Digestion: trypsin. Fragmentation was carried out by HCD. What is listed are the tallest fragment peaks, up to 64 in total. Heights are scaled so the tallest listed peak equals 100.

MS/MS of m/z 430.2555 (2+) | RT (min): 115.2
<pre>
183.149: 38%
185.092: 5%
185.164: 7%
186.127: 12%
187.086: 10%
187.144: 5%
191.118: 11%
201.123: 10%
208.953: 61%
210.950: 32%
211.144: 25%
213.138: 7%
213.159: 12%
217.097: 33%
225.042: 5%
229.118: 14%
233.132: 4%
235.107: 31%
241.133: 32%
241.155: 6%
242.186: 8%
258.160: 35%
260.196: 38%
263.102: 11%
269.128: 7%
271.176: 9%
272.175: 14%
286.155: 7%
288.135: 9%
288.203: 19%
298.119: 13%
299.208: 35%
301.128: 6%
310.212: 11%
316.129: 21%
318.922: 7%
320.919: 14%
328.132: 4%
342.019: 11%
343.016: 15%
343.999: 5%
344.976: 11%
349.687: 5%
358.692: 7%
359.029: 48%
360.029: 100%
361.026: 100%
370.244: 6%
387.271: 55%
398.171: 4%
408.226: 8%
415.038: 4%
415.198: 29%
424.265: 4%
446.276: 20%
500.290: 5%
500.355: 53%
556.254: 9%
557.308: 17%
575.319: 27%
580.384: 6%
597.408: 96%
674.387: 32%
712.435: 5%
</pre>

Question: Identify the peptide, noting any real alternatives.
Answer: FDPLVIR, 99%

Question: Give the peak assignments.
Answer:
- 235.11: a2
- 263.10: b2
- 271.18: y2-NH3
- 288.20: y2
- 299.21: y5²⁺
- 310.21: int(PLV)
- 370.24: y3-NH3
- 387.27: y3
- 500.36: y4
- 580.38: y5-NH3
- 597.41: y5
- 712.44: y6

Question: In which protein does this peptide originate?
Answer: Cysteine--tRNA ligase (cysS, Q8KAK2), residues 301 to 307.

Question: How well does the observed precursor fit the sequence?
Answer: The theoretical m/z is 430.2554, which gives an error of +0.1 ppm.

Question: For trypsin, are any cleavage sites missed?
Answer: Zero.

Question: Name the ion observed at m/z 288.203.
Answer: The ion y2 gives the peak at m/z 288.203; it corresponds to the last 2 residues (IR), charge 1+.